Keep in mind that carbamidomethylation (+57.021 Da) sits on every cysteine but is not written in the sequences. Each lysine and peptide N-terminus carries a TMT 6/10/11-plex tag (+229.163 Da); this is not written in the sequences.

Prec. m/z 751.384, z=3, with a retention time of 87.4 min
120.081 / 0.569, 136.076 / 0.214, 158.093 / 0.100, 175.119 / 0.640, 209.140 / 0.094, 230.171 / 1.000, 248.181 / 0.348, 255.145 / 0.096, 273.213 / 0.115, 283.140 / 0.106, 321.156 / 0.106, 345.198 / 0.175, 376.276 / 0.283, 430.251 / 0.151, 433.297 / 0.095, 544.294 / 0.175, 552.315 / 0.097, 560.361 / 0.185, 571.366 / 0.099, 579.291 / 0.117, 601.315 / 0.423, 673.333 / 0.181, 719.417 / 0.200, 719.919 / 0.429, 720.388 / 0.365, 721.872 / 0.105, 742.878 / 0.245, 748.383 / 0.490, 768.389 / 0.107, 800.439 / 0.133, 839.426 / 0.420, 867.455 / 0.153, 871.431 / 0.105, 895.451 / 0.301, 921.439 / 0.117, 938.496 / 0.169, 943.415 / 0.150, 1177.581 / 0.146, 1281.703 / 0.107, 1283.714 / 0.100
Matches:
#1 GQEGFFPANHVASETLYR	99%
Calculated mass: 2251.1225 Da
Matched intensity: 63%
Backbone bonds with an ion: 10 of 17
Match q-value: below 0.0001
Source protein: Jouberin (Ahi1, Q8K3E5)
Taxon: Mus musculus
Precursor neutral mass: 2251.130 Da
Peak assignments: 120.081 is imm(F), 136.076 is imm(Y), 158.093 is y1-NH3, 175.119 is y1, 230.171 is tag ion, 283.140 is int. PAN, 321.156 is y2-NH3, 544.294 is b3, 552.315 is y4, 601.315 is b4, 720.388 is a5, 742.878 is b12^2+, 748.383 is b5, 768.389 is y6, 839.426 is y7, 867.455 is a6, 895.451 is b6, 938.496 is y8, 1177.581 is b9

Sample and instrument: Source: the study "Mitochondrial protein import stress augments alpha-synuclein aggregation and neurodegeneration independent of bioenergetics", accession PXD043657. Organism: Mus musculus. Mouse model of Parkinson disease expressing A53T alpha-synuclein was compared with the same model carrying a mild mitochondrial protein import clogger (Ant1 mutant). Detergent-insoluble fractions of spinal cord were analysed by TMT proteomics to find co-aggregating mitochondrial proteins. Experimental condition: material: spinal cord, Triton X-100 insoluble fraction; extract: 0.5% Triton X-100 insoluble fraction. For digestion, trypsin was used. The mass spectrometer was Orbitrap Fusion Lumos.